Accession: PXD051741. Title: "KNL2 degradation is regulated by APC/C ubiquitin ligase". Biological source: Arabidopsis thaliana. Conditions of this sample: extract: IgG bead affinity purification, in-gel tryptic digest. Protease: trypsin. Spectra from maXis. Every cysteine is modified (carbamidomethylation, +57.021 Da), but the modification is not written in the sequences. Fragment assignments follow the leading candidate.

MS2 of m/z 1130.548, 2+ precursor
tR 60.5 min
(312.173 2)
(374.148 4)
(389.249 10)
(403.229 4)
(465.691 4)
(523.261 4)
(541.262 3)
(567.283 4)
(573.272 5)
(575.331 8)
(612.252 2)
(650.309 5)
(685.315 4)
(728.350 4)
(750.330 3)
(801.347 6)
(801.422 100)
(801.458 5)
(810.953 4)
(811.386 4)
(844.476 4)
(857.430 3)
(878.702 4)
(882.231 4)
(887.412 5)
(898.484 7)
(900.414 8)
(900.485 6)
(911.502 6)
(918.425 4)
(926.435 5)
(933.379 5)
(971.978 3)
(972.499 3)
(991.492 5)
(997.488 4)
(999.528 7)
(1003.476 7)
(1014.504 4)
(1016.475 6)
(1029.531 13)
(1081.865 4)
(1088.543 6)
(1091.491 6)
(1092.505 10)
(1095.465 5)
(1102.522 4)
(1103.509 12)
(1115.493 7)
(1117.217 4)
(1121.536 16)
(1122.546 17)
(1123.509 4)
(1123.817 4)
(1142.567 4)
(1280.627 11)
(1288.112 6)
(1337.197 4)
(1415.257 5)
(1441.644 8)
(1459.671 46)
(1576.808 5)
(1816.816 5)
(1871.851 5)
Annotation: 389.249 [y3] | 575.331 [y4] | 801.422 [y6] | 900.414 [b8-H2O] | 900.485 [y7] | 918.425 [b8] | 1029.531 [y8] | 1103.509 [b10] | 1121.536 [parent-H2O(2+)] | 1441.644 [b13-H2O] | 1459.671 [b13] | 1871.851 [b16]
Putative peptide: SLAELM(+15.99)QEANQEVPEWLTR - 0.90
PTMs: oxidation on M6
Chemical formula: C97H154N26O34S
Calculated mass: 2259.0841 Da
Explained intensity: 48%
Cleavages seen: 7 of 18
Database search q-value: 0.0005